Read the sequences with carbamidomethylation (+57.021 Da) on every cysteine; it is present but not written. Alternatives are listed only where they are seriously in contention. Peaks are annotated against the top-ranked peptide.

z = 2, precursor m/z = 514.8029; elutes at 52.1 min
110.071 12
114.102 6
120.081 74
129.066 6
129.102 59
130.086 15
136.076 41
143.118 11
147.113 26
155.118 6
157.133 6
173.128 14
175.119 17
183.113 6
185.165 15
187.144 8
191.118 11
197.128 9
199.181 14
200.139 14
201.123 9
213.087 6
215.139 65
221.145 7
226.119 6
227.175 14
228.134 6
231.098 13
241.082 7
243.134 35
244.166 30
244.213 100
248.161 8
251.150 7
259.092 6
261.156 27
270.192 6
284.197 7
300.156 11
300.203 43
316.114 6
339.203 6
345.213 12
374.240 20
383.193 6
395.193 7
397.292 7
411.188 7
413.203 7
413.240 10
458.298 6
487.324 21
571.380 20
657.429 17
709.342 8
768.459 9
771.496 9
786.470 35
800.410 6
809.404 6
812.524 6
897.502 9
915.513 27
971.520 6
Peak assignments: a2 = 215.139, y1-H2O = 129.102, y7 = 786.470, b2 = 243.134, y4++ = 244.166, y2 = 261.156, y8 = 915.513, y1 = 147.113, y4 = 487.324, y3 = 374.240, y6 = 657.429, y1-NH3 = 130.086, int EGI = 300.156, int EGIL = 413.240, y8-H2O = 897.502, b4-H2O = 411.188, int GIL = 284.197, int EEG = 316.114
Ranked matches: {"IEEGILLNK": 0.99}
Mods: none | Molecular formula: C46H81N11O15 | Monoisotopic mass: 1027.5914 Da | Mass error: -0.1 ppm | Share of listed intensity explained: 40% | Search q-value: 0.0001 | Protein: Wntless-like transmembrane domain-containing protein (EHI_056400, C4M6Z0) | Neutral mass: 1027.591 Da | Stretches of unproven order: G4-I5
Looks chimeric with: EESILLTPK (2+, m/z 515.30): b2 = 259.092, y3 = 345.213, y4 = 458.298, y5 = 571.380, y7 = 771.496

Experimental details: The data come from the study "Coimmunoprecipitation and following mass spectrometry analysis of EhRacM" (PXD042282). The biological source of the sample is Entamoeba histolytica HM-1:IMSS. Sample details: strain: HM-1:IMSS; material: trophozoites; genotype: empty vector (pEhEx-HA mock); treatment: DSP crosslinking; medium: BIS medium; extract: anti-HA co-immunoprecipitation eluate. The sample was digested using trypsin. Mass spectrometer: Orbitrap Fusion Lumos.